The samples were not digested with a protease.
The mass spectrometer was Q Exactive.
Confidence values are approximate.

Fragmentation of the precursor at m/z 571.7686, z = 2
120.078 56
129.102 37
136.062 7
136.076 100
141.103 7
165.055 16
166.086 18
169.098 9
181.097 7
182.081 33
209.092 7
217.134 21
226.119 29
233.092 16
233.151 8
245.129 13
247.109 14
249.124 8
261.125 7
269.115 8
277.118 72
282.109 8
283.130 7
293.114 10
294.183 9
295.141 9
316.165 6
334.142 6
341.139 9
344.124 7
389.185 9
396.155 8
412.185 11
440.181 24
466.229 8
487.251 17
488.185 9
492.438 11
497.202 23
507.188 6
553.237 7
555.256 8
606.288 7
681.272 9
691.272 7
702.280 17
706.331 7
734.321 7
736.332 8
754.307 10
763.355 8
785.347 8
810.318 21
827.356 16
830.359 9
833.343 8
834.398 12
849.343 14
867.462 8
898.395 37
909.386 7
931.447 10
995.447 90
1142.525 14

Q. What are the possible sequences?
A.
1) FPAGM[Oxidation]DVDKF: confident, 99%

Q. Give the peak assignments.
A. y1 = 166.086, y2 = 294.183, y7 = 827.356, y8 = 898.395, y9 = 995.447, b2 = 245.129, b3 = 316.165, b7 = 734.321, b8 = 849.343, y8-CH4SO = 834.398, y9-CH4SO = 931.447, b8-CH4SO = 785.347, a2 = 217.134, p = 1142.525, internal PAG = 226.119, imm. F = 120.078

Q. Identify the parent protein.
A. Protein NPAT (NPAT, Q14207), residues 1410 to 1419.